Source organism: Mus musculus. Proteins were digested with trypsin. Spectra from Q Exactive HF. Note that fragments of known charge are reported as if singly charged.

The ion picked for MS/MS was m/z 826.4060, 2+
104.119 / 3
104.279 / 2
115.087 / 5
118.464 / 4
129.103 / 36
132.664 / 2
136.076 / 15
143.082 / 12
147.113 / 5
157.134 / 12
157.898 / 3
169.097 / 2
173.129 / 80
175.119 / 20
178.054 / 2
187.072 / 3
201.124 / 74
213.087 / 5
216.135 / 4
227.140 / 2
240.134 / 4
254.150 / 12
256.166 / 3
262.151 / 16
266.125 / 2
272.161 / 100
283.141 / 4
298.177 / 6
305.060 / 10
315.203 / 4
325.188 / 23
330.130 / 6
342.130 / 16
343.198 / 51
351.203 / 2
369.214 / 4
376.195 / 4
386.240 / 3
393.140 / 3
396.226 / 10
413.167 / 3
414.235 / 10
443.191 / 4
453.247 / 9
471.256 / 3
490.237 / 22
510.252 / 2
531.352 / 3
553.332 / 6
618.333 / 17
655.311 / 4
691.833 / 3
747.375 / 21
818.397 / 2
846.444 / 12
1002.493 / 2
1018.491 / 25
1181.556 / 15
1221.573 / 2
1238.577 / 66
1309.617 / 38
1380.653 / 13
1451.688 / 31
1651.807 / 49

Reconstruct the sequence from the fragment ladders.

Precursor (2+) at m/z 826.4060: neutral mass 1650.797 Da.

Beginning at water plus a proton (19.018), read the y ions from the C-terminus:
y1 175.119: +156.101 = R
y2 262.151: +87.032 = S
y3 376.195: +114.044 = N
y4 490.237: +114.042 = N
y5 618.333: +128.096 = K
y6 747.375: +129.042 = E
y7 846.444: +99.069 = V
y8 1018.491: +172.047 = D(+57.02)
y9 1181.556: +163.065 = Y
y10 1238.577: +57.021 = G
y11 1309.617: +71.040 = A
y12 1380.653: +71.036 = A
y13 1451.688: +71.035 = A
End of the y ladder to MH+: 200.12 = tentatively L/I + S, or T + V, order unknown

Beginning at a proton (1.007), read the b ions from the N-terminus:
b2 201.124: +200.117 = tentatively L/I + S, or T + V, order unknown
b3 272.161: +71.037 = A
b4 343.198: +71.037 = A
b5 414.235: +71.037 = A
b6 471.256: +57.021 = G

The steps fix [200.117]AAAGYD[Carbamidomethyl]VEKNNSR, where a mass stands for residues that they leave open.

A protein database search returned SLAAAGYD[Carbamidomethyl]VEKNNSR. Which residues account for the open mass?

Gap 200.117 -> SL (200.116)
The peptide's calculated mass is 1650.796 Da.

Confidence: 90%
Peaks accounted for:
115.087	internal AA-CO
136.076	imm. Y
143.082	internal AA
173.129	a2
175.119	y1
201.124	b2
254.150	b3-H2O
256.166	internal LAA
262.151	y2
272.161	b3
315.203	a4
325.188	b4-H2O
343.198	b4
376.195	y3
386.240	a5
393.140	internal GYD[Carbamidomethyl]
396.226	b5-H2O
414.235	b5
453.247	b6-H2O
471.256	b6
490.237	y4
618.333	y5
655.311	y11(2+)
747.375	y6
846.444	y7
1018.491	y8
1181.556	y9
1238.577	y10
1309.617	y11
1380.653	y12
1451.688	y13
1651.807	prec